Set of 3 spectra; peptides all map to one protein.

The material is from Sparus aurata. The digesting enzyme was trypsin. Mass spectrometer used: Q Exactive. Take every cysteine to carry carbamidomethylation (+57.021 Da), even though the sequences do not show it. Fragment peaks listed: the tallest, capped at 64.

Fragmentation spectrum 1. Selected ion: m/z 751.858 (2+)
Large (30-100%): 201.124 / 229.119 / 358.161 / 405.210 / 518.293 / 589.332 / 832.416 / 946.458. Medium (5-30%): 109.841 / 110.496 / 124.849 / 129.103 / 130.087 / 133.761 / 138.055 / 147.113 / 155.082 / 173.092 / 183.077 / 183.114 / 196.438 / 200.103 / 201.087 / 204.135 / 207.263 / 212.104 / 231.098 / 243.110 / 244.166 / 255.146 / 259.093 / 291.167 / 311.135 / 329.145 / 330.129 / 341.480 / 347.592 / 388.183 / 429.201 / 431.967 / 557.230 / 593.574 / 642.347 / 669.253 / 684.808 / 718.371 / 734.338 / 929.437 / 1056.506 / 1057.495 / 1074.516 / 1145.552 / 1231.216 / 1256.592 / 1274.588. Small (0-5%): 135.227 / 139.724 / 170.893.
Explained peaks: y1 +K 147.113, y2 +G 204.135, y3 +S 291.167, y4 +N 405.210, y5 +L 518.293, y6 +A 589.332, y7 +E 718.371, y8 +N 832.416, y9 +N 946.458, y10 +Q 1074.516, y11 +A 1145.552, y12 +E 1274.588, b2 +VE 229.119, b3 +E 358.161, b4 +A 429.201, y1-18 129.103, y1-17 130.087, y4-17 388.183, y9-17 929.437, y10-18 1056.506, y10-17 1057.495, y12-18 1256.592, a2 201.124, int(EA-28) 173.092, int(EA-18) 183.077, int(AQ) 200.103, int(EA) 201.087, int(EE-28) 231.098, int(QN) 243.110, int(EE) 259.093, int(EAQ-18) 311.135, int(EAQ) 329.145, int(EEA) 330.129
Interpretation: VEEAQNNEALNSGK
Conf.: secure, 99%
Competing matches: -

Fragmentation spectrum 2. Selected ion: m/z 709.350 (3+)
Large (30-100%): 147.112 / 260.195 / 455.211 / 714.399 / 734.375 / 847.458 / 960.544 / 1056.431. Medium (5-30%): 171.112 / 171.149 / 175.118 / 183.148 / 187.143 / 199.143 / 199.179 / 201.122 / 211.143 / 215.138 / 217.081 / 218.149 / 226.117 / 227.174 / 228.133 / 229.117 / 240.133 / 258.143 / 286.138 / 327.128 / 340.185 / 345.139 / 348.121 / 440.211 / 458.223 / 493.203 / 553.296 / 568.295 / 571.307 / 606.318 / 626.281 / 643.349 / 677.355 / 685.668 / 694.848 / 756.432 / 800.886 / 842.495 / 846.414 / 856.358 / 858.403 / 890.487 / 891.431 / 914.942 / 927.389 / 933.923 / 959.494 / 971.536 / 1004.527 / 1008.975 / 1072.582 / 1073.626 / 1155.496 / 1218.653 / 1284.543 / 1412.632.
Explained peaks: y1 +K 147.112, y2 +L 260.195, y6 714.399, y7 +K 842.495, y8 +E 971.536, y17^3 685.668, b6 626.281, b8 +WD 927.389, b9 +E 1056.431, b10 +V 1155.496, b11 +E 1284.543, b12 +K 1412.632, b16^2 933.923, int(PLE) 340.185, int(PLED) 455.211, int(PLEDL) 568.295
Interpretation: APEGRDWDEVEKPLEDLK
Conf.: secure, 99%
Competing matches: -

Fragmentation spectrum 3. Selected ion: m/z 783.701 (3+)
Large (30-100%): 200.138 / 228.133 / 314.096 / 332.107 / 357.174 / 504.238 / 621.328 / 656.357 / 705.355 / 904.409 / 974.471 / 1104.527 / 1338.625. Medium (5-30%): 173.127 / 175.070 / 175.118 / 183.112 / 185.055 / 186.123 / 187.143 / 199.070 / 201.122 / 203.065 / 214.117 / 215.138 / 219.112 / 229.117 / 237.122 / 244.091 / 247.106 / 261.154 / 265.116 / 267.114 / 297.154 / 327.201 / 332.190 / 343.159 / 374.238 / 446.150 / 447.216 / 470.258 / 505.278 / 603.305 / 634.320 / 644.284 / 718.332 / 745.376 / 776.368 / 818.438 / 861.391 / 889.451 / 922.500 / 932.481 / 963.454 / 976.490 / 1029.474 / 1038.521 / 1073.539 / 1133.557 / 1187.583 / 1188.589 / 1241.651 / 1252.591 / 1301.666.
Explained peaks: y2 +NK 261.154, y3 +L 374.238, y4 +M 505.278, y5 +E 634.320, y6 +A 705.355, y7 +L 818.438, y8 +N 932.481, y10 +NS 1133.557, b2 +DS 203.065, b3 +E 332.107, b6 +VNV 644.284, b2-18 185.055, b3-18 314.096, a2 175.070, int(EVN) 343.159
Interpretation: DSEVNVEIDSQNSNLAEMLNK
Conf.: secure, 99%
Competing matches: -

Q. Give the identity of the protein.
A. Keratin, type I cytoskeletal 18-like (LOC115577206, A0A671WW90).

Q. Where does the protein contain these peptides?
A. APEGRDWDEVEKPLEDLK (164-181), DSEVNVEIDSQNSNLAEMLNK (274-294), VEEAQNNEALNSGK (323-336).

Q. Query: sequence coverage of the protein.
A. Sequence coverage: 53/554 residues, 10%.